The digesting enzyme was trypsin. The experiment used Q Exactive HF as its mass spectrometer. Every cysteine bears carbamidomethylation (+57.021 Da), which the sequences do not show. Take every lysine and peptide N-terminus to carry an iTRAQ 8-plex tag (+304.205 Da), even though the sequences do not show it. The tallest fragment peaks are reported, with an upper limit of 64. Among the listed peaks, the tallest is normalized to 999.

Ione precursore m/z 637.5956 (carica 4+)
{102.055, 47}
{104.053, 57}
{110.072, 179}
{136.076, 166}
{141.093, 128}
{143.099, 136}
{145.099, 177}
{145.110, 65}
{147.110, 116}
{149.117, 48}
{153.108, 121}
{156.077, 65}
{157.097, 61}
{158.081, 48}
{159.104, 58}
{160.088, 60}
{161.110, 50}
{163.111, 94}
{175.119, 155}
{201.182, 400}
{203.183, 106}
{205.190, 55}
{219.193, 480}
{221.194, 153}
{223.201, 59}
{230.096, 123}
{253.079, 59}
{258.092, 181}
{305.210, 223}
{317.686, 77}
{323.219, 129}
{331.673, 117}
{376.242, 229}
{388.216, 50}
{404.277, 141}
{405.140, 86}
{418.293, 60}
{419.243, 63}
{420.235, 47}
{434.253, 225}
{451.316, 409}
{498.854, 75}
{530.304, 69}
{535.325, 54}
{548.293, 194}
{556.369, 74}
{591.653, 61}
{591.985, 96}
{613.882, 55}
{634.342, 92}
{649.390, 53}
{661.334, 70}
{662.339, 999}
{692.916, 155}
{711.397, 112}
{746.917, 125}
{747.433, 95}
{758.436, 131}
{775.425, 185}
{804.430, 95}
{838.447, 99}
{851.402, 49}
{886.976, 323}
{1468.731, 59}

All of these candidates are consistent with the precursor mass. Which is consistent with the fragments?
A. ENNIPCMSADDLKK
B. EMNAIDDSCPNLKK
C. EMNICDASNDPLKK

The answer is ENNIPCMSADDLKK, option A.

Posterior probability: 99%
Matched peaks: immonium E = 102.055; immonium M = 104.053; intact tag = 305.210; internal MSAD = 405.140; b1 = 434.253; y1 = 451.316; y3^2 = 498.854; b2 = 548.293; y4^2 = 556.369; y10^3 = 591.653; y10^3 iso1 = 591.985; y5^2 = 613.882; a3 = 634.342; y6^2 = 649.390; b3 = 662.339; y7^2 = 692.916; a4 = 747.433; y8^2 = 758.436; b4 = 775.425; y9^2 = 838.447; y10^2 = 886.976